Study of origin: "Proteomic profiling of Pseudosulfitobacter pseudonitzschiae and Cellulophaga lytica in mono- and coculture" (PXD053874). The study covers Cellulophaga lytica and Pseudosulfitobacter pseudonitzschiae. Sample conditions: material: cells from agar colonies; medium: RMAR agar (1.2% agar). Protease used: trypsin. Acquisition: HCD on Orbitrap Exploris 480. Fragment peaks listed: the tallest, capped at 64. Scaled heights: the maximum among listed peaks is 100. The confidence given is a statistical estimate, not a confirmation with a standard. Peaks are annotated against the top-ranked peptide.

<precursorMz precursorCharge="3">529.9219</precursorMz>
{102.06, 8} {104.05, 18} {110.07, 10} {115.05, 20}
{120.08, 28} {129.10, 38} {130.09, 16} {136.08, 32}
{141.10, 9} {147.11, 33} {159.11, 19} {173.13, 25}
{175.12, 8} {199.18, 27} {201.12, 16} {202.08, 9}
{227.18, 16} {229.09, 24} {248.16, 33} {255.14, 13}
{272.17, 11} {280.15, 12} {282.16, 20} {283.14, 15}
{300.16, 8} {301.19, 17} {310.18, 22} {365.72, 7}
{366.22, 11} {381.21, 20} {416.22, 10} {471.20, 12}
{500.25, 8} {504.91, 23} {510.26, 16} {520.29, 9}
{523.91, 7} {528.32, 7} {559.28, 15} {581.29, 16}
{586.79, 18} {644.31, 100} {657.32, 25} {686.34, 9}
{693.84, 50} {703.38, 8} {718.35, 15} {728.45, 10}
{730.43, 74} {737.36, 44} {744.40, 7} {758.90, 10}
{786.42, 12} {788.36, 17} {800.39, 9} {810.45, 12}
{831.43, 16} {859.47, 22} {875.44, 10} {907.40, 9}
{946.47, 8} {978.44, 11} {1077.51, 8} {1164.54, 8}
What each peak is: 102.06 is Imm-E; 104.05 is Imm-M; 115.05 is b2; 120.08 is Imm-F; 129.10 is y1-H2O; 130.09 is y1-NH3; 136.08 is Imm-Y; 147.11 is y1; 202.08 is b3; 283.14 is b4-H2O; 310.18 is y2; 381.21 is y3; 500.25 is int(DRVE); 510.26 is y4; 523.91 is prec-H2O(3+); 586.79 is y9(2+); 644.31 is y10(2+); 657.32 is y5; 693.84 is y11(2+); 737.36 is y12(2+); 788.36 is y6; 800.39 is b8
Proposed sequence: GGSVDRVEMFEAYK
How sure: 0.99
Competing matches: none
Chemical formula: C69H106N18O23S
Monoisotopic mass: 1586.7399 Da
Error: +2.5 ppm
Explained intensity: 47%
Protein match: DNA polymerase I (polA, F0RC33)
Residues: 65-78
Organism: Cellulophaga lytica
Order not fixed by the main ion series: R6-E8